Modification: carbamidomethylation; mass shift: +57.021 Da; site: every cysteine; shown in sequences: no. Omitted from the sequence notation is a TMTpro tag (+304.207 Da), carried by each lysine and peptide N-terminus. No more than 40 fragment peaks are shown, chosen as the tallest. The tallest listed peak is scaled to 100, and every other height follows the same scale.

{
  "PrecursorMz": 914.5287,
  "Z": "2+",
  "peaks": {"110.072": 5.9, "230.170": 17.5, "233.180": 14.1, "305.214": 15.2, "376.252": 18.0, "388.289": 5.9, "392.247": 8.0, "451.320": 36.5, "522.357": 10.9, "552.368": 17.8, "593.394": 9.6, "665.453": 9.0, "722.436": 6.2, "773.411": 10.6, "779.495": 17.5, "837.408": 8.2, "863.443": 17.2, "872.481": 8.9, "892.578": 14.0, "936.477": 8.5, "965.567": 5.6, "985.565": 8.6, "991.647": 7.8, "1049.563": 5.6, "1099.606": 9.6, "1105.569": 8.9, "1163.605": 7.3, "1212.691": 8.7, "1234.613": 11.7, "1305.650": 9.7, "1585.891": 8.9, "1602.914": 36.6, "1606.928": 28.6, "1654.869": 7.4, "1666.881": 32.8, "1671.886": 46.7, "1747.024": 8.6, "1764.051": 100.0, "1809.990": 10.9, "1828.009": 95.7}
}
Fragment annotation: {"451.320": "y1 +K", "552.368": "y2 +T", "665.453": "y3 +L", "779.495": "y4 +N", "892.578": "y5 +L", "991.647": "y6 +V", "376.252": "b1 +A", "837.408": "b5", "936.477": "b6 +V", "1049.563": "b7 +L", "1163.605": "b8 +N", "773.411": "b5-CH4SO", "872.481": "b6-CH4SO", "985.565": "b7-CH4SO", "1099.606": "b8-CH4SO", "1212.691": "b9-CH4SO", "305.214": "intact tag"}
Interpretation: AM(+15.99)GQEVLNLTK - 99%
Mods: oxidation on M2; Elemental formula: C67[13C]14H140N16[15N]4O24S; Calculated mass: 1827.0421 Da; Precursor error: +0.4 ppm; Backbone bonds with an ion: 7 of 10; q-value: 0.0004; Neutral mass: 1827.043 Da; Residues the ladder does not order: M2-E5

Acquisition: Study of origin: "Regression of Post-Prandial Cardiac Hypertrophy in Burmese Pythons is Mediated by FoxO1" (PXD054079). The sample comes from Python bivittatus. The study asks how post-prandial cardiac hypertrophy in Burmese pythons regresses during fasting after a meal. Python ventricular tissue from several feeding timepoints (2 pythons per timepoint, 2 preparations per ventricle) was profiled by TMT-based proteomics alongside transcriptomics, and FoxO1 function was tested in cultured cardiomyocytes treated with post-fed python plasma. Sample details: material: heart ventricle tissue; mixed: pooled feeding timepoints (TMT multiplex). Peptides were produced with trypsin as the protease. Acquisition was done on Q Exactive HF-X. Where isotope peaks gave a fragment's charge, it was converted to its singly charged m/z.